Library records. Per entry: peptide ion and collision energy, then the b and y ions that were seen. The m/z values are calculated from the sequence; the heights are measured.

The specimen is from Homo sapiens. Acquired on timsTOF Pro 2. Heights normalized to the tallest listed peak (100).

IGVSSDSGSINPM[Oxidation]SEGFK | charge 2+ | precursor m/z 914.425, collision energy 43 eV
294.181 75 y2
480.245 45 y4
559.272 33 b6
714.313 68 y6
790.358 61 b9
811.365 40 y7
903.442 100 b10
925.408 48 y8
1017.485 97 b11
1125.525 35 y10
1182.546 19 y11
1384.605 8 y13
1471.637 30 y14

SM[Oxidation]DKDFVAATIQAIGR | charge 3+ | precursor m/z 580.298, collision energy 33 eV
232.140 39 y2
345.224 55 y3
350.102 40 b3
370.650 58 b6(2+)
416.262 69 y4
420.184 90 b7(2+)
455.702 61 b8(2+)
491.221 52 b9(2+)
541.745 38 b10(2+)
544.320 100 y5
593.224 46 b5
598.287 44 b11(2+)
657.404 51 y6
740.292 63 b6
758.452 81 y7
829.489 50 y8
839.360 66 b7
900.526 40 y9
910.398 46 b8
981.435 50 b9
1082.482 45 b10

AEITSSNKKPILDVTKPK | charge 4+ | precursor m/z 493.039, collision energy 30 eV
244.166 76 y2
314.171 80 b3
372.261 57 y3
416.214 37 b8(2+)
473.308 42 y4
505.816 96 y9(2+)
572.377 39 y5
687.404 66 y6
699.385 69 b13(2+)
777.964 55 y14(2+)
800.488 45 y7
828.488 100 y15(2+)
913.572 31 y8
1010.624 81 y9
1138.719 34 y10

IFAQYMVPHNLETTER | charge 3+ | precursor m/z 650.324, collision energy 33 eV
261.160 53 b2
332.197 36 b3
405.209 28 y3
460.255 22 b4
500.246 32 y8(2+)
506.257 25 y4
548.773 50 y9(2+)
598.307 39 y10(2+)
623.319 38 b5
635.299 45 y5
663.827 70 y11(2+)
745.359 47 y12(2+)
748.384 22 y6
809.388 28 y13(2+)
844.907 100 y14(2+)
853.428 56 b7
862.427 19 y7
918.441 33 y15(2+)
999.485 14 y8
1096.538 41 y9
1195.607 23 y10
1326.647 22 y11
1489.710 24 y12

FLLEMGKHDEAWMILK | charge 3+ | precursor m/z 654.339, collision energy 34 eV
260.197 49 y2
261.160 46 b2
345.704 62 y5(2+)
381.223 33 y6(2+)
503.286 41 b4
504.321 36 y4
571.787 14 y9(2+)
635.834 32 y10(2+)
664.345 100 y11(2+)
729.348 44 b12(2+)
729.865 36 y12(2+)
794.387 43 y13(2+)
794.868 47 b13(2+)
850.929 69 y14(2+)
851.410 19 b14(2+)
890.480 28 y7
907.471 31 y15(2+)
907.952 42 b15(2+)
1005.507 16 y8
1142.566 24 y9
1200.572 15 b10

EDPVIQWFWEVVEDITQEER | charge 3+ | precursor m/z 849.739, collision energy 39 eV
441.198 62 b4
559.770 100 y9(2+)
662.310 78 y5
890.421 37 y7
1019.464 77 y8
1201.568 46 b9
1346.643 95 y11

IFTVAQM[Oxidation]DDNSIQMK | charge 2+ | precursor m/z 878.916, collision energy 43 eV
261.160 80 b2
362.207 92 b3
406.212 29 y3
519.296 100 y4
532.313 47 b5
660.372 62 b6
720.371 77 y6
807.407 67 b7
835.398 60 y7
950.425 43 y8
1037.461 28 b9
1097.460 85 y9
1151.504 56 b10
1225.519 68 y10
1296.556 67 y11
1351.620 52 b12
1395.624 19 y12
1610.719 35 b14

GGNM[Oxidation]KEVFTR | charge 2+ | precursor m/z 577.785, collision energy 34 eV
376.129 59 b4
423.235 72 y3
522.303 35 y4
651.346 52 y5
732.334 100 b7
779.441 74 y6
879.403 52 b8
980.451 31 b9
1040.519 52 y8

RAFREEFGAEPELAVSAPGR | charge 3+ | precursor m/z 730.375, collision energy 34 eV
329.188 48 y7(2+)
487.262 51 y5
498.777 67 y10(2+)
597.289 85 b10(2+)
710.336 67 b12(2+)
770.452 100 y8
802.397 74 b14(2+)
895.447 78 b16(2+)
993.490 57 b8
996.547 49 y10

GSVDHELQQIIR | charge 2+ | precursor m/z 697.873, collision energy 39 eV
288.203 54 y2
401.287 100 y3
625.258 63 b6
657.404 41 y5
738.342 57 b7
770.488 38 y6
866.400 35 b8
899.531 40 y7
1036.590 61 y8
1151.617 37 y9

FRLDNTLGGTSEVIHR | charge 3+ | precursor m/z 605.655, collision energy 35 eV
425.262 61 y3
524.330 29 y4
532.288 60 b4
534.793 100 y10(2+)
646.318 20 b12(2+)
646.331 40 b5
653.373 57 y5
740.405 47 y6
747.378 72 b6
756.394 34 y14(2+)
820.923 48 b15(2+)
841.453 45 y7
860.462 41 b7
898.474 35 y8
917.484 65 b8
955.496 64 y9
974.505 30 b9
1068.580 43 y10
1075.553 17 b10
1162.585 34 b11

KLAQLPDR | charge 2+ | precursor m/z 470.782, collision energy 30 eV
500.283 83 y4
554.366 65 b5
628.341 66 y5
699.378 76 y6
766.446 40 b7
812.462 100 y7

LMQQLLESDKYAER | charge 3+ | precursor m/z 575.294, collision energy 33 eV
245.132 28 b2
375.199 28 y3
391.196 50 y6(2+)
434.712 41 y7(2+)
499.233 100 y8(2+)
501.249 32 b4
538.262 65 y4
555.775 27 y9(2+)
612.317 30 y10(2+)
666.357 51 y5
676.346 21 y11(2+)
740.376 43 y12(2+)
781.384 65 y6
805.896 32 y13(2+)
868.416 44 y7
943.492 18 b8
997.458 38 y8
1110.543 50 y9
1223.627 29 y10
1351.685 23 y11

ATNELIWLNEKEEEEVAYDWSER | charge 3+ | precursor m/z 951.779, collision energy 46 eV
287.135 16 b3
391.194 35 y3
416.178 45 b4
529.262 29 b5
577.273 47 y4
642.346 27 b6
692.300 31 y5
785.891 28 b13(2+)
828.425 18 b7
835.371 31 y13(2+)
855.363 37 y6
899.892 39 y14(2+)
914.934 31 b15(2+)
926.400 33 y7
941.509 13 b8
956.913 27 y15(2+)
964.468 16 b16(2+)
1013.455 51 y16(2+)
1025.469 19 y8
1106.495 42 y17(2+)
1154.511 10 y9
1163.037 100 y18(2+)
1219.579 30 y19(2+)
1283.554 14 y10
1284.100 31 y20(2+)
1341.122 24 y21(2+)
1412.596 16 y11
1669.734 14 y13